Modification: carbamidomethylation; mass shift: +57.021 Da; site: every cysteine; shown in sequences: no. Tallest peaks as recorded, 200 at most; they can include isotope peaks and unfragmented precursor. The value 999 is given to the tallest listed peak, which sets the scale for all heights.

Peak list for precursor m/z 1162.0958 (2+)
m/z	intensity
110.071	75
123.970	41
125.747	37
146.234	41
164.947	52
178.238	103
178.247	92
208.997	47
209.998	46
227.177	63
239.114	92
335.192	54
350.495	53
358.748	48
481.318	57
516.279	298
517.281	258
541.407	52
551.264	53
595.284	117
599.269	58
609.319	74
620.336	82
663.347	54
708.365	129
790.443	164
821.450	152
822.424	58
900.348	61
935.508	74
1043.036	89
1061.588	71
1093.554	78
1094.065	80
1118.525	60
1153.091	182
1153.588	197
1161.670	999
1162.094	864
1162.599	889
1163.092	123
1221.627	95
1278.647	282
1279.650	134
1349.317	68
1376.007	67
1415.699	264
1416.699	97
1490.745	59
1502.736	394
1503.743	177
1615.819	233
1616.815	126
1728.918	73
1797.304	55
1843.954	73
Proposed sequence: HTLENLLSHGCSAIAVGTTSVR
Estimated confidence: secure, 99%
Precursor mass error: +0.9 ppm | Share of listed intensity explained: 63% | Bond coverage: 11 of 21 | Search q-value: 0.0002 | Measured neutral mass: 2322.177 Da | Residues whose order the peaks leave open: L3-N5, S12-I14, A15-V16, G17-R22
Fragment ions:
imm(H)	110.071
internal-LL	227.177
b2	239.114
b5	595.284
y6	620.336
b6	708.365
y8	790.443
b7	821.450
y20^2+	1043.036
y11	1061.588
y21^2+	1093.554
y21^2+ M+1	1094.065
precursor-18^2+	1153.091
precursor-18^2+ M+1	1153.588
precursor^2+	1162.094
precursor^2+ M+1	1162.599
precursor^2+ M+2	1163.092
y12	1221.627
y13	1278.647
y13 M+1	1279.650
y14	1415.699
y14 M+1	1416.699
y15	1502.736
y15 M+1	1503.743
y16	1615.819
y16 M+1	1616.815
y17	1728.918

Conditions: The biological source of the sample is Prevotella intermedia ATCC 25611 = DSM 20706. The sample: strain: ATCC 25611. Cleavage enzyme: trypsin. Acquired on Orbitrap Fusion Lumos with HCD.